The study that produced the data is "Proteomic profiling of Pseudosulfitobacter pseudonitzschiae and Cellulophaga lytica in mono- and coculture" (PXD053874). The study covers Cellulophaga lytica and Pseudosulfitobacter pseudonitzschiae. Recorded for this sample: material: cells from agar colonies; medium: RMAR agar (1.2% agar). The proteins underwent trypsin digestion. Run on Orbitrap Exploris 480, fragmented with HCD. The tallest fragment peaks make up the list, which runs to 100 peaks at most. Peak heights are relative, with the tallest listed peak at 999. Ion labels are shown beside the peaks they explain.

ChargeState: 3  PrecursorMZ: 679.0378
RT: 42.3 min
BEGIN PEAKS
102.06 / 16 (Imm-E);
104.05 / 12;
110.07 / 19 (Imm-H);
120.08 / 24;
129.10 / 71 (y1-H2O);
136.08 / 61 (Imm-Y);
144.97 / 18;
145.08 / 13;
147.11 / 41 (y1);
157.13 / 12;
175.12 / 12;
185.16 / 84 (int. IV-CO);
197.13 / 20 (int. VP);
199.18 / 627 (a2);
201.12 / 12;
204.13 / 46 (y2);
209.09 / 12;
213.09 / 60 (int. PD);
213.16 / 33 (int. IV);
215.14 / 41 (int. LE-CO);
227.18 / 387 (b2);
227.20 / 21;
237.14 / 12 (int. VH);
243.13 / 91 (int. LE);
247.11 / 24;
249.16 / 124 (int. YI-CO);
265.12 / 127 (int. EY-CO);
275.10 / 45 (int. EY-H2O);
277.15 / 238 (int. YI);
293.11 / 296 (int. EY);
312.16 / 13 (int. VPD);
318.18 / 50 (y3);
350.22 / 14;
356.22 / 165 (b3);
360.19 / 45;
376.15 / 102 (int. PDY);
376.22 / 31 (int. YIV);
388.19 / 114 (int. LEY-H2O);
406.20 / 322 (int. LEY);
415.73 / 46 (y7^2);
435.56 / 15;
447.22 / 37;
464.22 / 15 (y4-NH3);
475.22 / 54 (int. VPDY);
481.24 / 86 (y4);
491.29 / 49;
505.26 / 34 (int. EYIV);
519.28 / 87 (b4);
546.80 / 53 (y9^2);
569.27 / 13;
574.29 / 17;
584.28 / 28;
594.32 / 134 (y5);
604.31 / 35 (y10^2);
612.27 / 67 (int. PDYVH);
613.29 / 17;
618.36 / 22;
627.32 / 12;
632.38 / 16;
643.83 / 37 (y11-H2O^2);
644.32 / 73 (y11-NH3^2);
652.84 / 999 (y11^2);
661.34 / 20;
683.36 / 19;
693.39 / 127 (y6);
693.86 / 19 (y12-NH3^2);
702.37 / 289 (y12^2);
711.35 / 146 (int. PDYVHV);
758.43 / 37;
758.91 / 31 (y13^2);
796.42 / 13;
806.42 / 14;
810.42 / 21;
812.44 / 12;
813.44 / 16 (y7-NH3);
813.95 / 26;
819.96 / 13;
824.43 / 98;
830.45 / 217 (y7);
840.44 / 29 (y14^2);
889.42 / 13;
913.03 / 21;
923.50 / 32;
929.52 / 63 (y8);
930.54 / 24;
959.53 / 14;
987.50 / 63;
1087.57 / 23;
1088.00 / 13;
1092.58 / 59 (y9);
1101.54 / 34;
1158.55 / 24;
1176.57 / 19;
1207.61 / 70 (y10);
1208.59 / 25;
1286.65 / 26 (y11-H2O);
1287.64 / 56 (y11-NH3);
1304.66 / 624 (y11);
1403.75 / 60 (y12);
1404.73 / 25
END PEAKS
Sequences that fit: {"LLEYIVPDYVHVLYNGK": "99%"}
Mods: none | Molecular formula: C98H147N21O26 | Error: +4.4 ppm | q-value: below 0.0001 | Organism: Cellulophaga lytica | Observed mass: 2034.092 Da